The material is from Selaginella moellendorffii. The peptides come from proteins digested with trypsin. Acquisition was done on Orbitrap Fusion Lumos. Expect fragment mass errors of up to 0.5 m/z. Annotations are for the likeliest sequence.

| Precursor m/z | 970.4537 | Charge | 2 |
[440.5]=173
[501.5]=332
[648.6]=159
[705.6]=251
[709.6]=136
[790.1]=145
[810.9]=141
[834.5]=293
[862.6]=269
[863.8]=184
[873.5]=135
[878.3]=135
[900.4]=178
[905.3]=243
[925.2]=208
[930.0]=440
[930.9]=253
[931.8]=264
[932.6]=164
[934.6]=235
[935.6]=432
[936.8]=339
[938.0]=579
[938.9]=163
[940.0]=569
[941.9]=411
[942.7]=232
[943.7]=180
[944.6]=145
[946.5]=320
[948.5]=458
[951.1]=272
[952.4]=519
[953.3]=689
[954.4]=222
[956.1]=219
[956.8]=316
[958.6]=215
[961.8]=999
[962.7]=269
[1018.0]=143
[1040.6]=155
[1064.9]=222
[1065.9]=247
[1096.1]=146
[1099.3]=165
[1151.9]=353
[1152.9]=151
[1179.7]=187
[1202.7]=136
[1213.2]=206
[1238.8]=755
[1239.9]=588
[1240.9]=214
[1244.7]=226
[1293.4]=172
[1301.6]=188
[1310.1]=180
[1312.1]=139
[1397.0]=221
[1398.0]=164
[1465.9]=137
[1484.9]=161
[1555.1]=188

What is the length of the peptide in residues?
A total of 20 residues.

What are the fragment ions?
501.5: y5
648.6: y6 +F
705.6: y7 +G
834.5: y8 +E
935.6: y9 +T
1064.9: y10 +E
1151.9: y11 +S
1238.8: y12 +S
1397.0: y14 +SA
1555.1: y16 +AS
1465.9: y15-18
440.5: b5-17
961.8: parent-18^2
1152.9: y11 13C
1239.9: y12 13C
1398.0: y14 13C

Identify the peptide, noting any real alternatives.
1) QAADASSASSETEGFAAAIR (secure)